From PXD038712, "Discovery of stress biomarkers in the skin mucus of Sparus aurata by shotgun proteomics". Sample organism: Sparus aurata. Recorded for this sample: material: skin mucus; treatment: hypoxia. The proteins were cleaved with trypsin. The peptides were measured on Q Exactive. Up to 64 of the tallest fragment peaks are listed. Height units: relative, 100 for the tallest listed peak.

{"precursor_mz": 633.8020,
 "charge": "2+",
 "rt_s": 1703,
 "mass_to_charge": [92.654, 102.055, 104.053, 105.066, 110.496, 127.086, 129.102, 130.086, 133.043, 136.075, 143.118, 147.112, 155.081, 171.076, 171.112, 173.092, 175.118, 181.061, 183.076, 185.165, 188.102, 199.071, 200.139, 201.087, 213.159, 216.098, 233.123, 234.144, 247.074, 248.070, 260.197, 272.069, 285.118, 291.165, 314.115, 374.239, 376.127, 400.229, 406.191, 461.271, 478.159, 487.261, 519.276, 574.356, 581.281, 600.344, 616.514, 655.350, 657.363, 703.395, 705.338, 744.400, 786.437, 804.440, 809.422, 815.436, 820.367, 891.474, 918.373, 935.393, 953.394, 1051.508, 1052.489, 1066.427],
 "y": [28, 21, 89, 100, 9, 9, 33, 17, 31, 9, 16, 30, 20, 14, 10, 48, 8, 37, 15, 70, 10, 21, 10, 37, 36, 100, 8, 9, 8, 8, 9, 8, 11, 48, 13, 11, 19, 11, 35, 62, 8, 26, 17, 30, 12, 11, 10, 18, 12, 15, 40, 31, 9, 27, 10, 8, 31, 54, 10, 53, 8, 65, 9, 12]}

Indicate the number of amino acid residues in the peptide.
Number of residues: 11.

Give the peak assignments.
{"immonium E": 102.055, "y1-H2O": 129.102, "y1-NH3": 130.086, "immonium C(cam)": 133.043, "y1": 147.112, "a2": 188.102, "b2-NH3": 199.071, "b2": 216.098, "y2": 260.197, "y3": 374.239, "b3": 376.127, "y4": 461.271, "int. C[+57.0215]STE": 478.159, "y5": 574.356, "y10-H2O 2+": 581.281, "y6": 703.395, "y7-H2O": 786.437, "y7": 804.440, "y8": 891.474, "y9": 1051.508}

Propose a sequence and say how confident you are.
SQC[+57.0215]STEISNLK (confidence 99%)

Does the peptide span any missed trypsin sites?
None were missed.